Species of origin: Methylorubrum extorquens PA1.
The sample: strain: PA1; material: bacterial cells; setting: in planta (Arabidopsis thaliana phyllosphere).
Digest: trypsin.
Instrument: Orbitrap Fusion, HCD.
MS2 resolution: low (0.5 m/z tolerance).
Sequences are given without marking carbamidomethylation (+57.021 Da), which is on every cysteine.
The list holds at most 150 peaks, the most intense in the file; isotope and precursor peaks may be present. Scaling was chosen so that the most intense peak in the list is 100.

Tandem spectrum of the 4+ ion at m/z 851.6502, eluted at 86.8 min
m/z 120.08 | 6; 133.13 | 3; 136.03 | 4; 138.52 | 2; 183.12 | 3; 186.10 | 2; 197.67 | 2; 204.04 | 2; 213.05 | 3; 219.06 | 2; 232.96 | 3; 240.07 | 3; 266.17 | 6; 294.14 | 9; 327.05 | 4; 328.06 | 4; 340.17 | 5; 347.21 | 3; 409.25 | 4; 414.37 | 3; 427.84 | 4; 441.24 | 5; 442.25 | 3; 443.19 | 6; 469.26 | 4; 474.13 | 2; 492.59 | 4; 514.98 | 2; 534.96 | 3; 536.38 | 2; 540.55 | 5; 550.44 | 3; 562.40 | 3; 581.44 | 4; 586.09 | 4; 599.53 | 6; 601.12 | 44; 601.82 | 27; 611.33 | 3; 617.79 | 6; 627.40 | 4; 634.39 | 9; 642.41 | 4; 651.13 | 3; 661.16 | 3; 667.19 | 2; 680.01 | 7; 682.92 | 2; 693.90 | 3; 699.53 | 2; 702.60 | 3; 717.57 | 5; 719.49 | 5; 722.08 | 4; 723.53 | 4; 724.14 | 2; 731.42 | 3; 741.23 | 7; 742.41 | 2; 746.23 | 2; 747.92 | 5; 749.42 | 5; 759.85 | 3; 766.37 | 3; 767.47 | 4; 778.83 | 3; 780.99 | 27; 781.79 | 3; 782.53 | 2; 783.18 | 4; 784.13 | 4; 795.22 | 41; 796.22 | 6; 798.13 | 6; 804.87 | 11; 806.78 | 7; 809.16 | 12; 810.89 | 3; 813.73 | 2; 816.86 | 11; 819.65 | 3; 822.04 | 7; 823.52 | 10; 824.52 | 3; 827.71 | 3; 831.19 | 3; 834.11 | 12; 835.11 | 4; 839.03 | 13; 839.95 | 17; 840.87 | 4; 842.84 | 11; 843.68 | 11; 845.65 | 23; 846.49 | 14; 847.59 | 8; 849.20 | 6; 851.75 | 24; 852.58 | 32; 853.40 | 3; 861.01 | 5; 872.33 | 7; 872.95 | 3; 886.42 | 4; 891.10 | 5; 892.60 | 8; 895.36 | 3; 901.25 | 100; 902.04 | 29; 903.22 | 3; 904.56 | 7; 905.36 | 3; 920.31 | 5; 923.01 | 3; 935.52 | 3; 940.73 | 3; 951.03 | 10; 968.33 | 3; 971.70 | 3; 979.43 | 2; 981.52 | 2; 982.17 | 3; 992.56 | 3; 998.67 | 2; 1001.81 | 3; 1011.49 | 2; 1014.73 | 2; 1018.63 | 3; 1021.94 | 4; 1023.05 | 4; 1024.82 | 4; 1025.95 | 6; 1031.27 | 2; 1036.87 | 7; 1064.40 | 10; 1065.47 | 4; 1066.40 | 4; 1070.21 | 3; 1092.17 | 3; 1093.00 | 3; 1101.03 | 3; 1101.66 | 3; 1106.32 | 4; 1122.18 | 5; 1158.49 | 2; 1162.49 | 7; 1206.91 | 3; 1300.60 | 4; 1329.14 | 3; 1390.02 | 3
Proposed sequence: AQDPDDVYCPPVFVPDGGAAVQAFAGAAGDNRR
Est. probability: 90%
Not ruled out: n/a
Mods: only the fixed ones
Formula: C147H219N43O49S
Calculated monoisotopic mass: 3402.5688 Da
Matched intensity: 27%
Cleavages seen: 5 of 32
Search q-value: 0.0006
Ion assignments: y19^2+ at 901.25, y19^3+ at 601.12, y17^2+ at 795.22, y24^3+ at 780.99, y25^3+ at 834.11, y18-H2O^2+ at 843.68, b9 at 1064.40, y20^3+ at 634.39, immonium F at 120.08, b9 iso1 at 1065.47, immonium Y at 136.03